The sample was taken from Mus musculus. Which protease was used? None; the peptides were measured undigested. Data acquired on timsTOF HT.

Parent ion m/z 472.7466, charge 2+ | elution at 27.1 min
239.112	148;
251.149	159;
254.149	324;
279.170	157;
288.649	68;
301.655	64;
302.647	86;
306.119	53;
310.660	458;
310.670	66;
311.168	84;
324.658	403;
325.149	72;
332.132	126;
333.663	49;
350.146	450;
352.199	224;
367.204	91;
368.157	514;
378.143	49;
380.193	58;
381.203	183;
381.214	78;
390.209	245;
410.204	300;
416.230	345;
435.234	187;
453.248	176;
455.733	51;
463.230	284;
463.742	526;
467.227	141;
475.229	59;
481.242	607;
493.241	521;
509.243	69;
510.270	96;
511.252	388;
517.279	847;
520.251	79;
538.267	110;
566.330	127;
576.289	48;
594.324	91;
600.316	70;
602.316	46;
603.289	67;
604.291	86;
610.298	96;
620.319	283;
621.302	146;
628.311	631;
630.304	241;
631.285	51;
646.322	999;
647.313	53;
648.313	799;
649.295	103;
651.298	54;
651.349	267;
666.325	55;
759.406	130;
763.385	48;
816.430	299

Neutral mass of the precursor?
First m/z − 1.00728, then × 2: 943.479 Da.

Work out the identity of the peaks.
279.170 y2 | 416.230 y3 | 517.279 y4 | 646.322 y5 | 759.406 y6 | 816.430 y7 | 666.325 b6 | 333.663 b6^2 | 390.209 b7^2 | 628.311 y5-H2O | 410.204 b4-H2O | 511.252 b5-H2O | 648.313 b6-H2O | 649.295 b6-NH3 | 324.658 b6-H2O^2 | 325.149 b6-NH3^2 | 381.203 b7-H2O^2 | 463.742 precursor-H2O^2 | 251.149 int. HL | 350.146 int. ETH-H2O | 352.199 int. THL | 368.157 int. ETH | 481.242 int. IETH

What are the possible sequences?
QGIETHLF, probability 99%

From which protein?
Beta-1-syntrophin (Sntb1, Q99L88), residues 405 to 412.

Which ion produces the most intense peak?
The signal at m/z 646.322 corresponds to y5, namely the last 5 residues (ETHLF), charge 1+.

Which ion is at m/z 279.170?
The peak at m/z 279.170 is assigned to y2, which represents the last 2 residues (LF), charge 1+.

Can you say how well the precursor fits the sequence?
Theoretical m/z 472.7454; mass error +2.4 ppm.